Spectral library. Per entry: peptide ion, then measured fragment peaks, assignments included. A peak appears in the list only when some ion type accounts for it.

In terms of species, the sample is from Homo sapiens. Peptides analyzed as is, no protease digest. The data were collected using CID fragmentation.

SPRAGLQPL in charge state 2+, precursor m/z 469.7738
710.395;10000 "b7"
229.155;5342 "y2"
582.336;634 "b6"
404.227;567 "b8++"
341.193;182 "b3"
598.355;166 "y6"
357.212;148 "y3"
254.161;107 "int. PR"
Assignment confidence: very strong, 99%

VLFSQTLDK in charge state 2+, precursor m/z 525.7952
838.431;10000 "y7"
691.362;1693 "y6"
213.160;1484 "b2"
185.165;1132 "a2"
419.719;922 "y7++"
821.420;699 "y7-H2O isotope"
820.418;670 "y7-H2O"
476.270;605 "y4"
360.228;505 "b3"
789.448;357 "b7"
262.139;292 "y2"
604.332;273 "y5"
904.479;244 "b8"
458.261;218 "y4-H2O"
886.475;159 "b8-H2O"
575.319;152 "b5"
410.713;147 "y7-H2O++"
Assignment confidence: very strong, 99%